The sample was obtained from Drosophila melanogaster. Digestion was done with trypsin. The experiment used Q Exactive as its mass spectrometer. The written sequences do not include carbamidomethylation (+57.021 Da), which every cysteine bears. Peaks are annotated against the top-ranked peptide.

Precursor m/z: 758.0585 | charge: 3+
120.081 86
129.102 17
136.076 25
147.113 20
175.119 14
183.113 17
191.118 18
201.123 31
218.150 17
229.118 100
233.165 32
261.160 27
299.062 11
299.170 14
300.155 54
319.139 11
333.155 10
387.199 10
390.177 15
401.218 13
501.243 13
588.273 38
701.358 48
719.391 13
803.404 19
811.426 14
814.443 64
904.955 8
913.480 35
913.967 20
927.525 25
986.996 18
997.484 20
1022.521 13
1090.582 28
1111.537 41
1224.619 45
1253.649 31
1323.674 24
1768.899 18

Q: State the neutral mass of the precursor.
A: 2271.154 Da = 3 × (m/z − 1.00728).

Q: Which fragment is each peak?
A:
m/z 120.08: immonium F
m/z 129.10: y1-H2O
m/z 147.11: y1
m/z 201.12: a2
m/z 218.15: y2
m/z 229.12: b2
m/z 299.17: internal NAL
m/z 300.16: b3
m/z 319.14: internal GFN
m/z 333.16: internal FNA
m/z 390.18: internal GFNA
m/z 803.40: y7
m/z 811.43: y15^2+
m/z 904.96: y17-NH3^2+
m/z 913.48: y17^2+
m/z 987.00: y18^2+
m/z 997.48: y9
m/z 1022.52: y19^2+
m/z 1111.54: y10
m/z 1224.62: y11
m/z 1323.67: y12
m/z 1768.90: y16

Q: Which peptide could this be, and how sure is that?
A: LDAFGFNALVLNGHDIDELAK, 0.99

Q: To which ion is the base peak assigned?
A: Peak m/z 229.118 -> b2: the first 2 residues (LD), charge 1+.